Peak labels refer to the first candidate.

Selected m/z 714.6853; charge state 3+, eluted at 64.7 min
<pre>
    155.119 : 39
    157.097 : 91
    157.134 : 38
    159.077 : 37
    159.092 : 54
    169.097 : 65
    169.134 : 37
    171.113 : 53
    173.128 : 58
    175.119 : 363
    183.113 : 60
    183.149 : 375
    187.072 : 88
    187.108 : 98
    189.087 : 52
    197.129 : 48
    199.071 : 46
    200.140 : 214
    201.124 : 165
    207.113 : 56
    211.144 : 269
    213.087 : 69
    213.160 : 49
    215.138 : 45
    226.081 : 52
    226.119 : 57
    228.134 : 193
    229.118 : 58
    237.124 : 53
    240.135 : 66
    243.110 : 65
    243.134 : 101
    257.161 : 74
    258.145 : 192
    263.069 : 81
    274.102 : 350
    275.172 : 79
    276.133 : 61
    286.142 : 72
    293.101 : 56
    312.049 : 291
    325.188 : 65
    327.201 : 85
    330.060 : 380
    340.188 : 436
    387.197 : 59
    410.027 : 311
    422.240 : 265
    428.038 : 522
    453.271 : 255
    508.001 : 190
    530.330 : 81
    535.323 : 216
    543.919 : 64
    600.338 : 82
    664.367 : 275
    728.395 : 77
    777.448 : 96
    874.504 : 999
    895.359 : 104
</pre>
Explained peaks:
y2+ 275.172
y3+ 422.240
y4+ 535.323
y5+ 664.367
y6+ 777.448
y7+ 874.504
b3+ 274.102
y2-H2O+ 257.161
y2-NH3+ 258.145
b8-H2O+ 895.359
PIE internal 340.188
LPIE internal 453.271
PIELF internal 600.338
PIELFQ internal 728.395
First choice: SGELDM[Oxidation]TYNQLPIELFQK
Certainty: 0.90
Elemental formula: C95H148N22O32S; Calculated mass: 2141.0351 Da; Precursor error: -0.5 ppm; Intensity explained: 39%; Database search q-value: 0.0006; Observed mass: 2141.034 Da; Stretches of unproven order: S1-E3, L4-L11, Q17-K18

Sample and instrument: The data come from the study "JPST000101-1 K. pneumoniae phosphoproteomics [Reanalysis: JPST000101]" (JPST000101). The sample material stems from Klebsiella pneumoniae. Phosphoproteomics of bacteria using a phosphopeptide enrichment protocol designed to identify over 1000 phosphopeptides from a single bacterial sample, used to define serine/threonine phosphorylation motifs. Conditions of this sample: extract: phosphopeptide enrichment. Digestion enzyme: trypsin. Tandem mass spectra were obtained on TripleTOF 5600.